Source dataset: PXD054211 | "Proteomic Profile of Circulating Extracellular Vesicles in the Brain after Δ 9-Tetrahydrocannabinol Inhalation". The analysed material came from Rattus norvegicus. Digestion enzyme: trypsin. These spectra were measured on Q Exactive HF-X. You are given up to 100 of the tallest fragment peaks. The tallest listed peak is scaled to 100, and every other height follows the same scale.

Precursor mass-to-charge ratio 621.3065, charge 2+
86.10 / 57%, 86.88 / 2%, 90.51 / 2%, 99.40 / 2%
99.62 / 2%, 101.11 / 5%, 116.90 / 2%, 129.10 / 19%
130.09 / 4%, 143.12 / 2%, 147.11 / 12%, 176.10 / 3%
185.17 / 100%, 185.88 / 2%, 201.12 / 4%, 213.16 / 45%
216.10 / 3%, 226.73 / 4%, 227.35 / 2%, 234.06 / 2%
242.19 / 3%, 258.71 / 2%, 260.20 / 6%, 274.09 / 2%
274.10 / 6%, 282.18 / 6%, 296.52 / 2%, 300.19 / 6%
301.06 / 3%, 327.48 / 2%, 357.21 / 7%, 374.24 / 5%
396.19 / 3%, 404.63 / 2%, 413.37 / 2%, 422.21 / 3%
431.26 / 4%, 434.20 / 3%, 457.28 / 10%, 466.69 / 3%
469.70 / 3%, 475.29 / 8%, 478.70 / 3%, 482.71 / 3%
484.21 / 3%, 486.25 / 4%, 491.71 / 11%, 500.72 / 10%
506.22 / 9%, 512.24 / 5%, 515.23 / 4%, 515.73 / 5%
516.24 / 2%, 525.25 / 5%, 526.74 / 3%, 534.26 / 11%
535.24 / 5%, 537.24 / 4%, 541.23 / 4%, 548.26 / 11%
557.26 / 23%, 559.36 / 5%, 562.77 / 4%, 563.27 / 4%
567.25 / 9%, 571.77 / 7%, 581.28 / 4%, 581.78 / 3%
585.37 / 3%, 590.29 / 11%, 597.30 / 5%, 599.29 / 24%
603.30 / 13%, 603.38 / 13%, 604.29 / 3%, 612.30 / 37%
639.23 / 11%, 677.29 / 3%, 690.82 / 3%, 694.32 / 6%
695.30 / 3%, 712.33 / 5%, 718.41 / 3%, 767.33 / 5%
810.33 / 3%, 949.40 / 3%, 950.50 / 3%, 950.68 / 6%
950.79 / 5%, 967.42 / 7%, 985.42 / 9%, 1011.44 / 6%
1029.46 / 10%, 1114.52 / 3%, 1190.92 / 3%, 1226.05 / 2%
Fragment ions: y1 at 147.11; y2 at 260.20; y3 at 374.24; y4 at 475.29; y5 at 603.38; y6 at 718.41; y9 at 1029.46; y9^2+ at 515.23; y10^2+ at 571.77; b2 at 213.16; b3 at 300.19; b6 at 639.23; b7 at 767.33; b9^2+ at 491.71; b10^2+ at 548.26; y1-H2O at 129.10; y1-NH3 at 130.09; y2-H2O at 242.19; y3-NH3 at 357.21; y4-H2O at 457.28; y5-H2O at 585.37; y9-H2O at 1011.44; y9-H2O^2+ at 506.22; y10-H2O^2+ at 562.77; b3-H2O at 282.18; b9-H2O^2+ at 482.71; a2 at 185.17; precursor-H2O^2+ at 612.30; internal-LS at 201.12; internal-TN at 216.10; Imm-L/I at 86.10; Imm-K at 101.11; y9^2+ M+1 at 515.73; y10-H2O^2+ M+1 at 563.27
Best hit: VLSADDKTNIK, carrying a calcium ion in place of two protons (+37.947 Da) at an undetermined site - good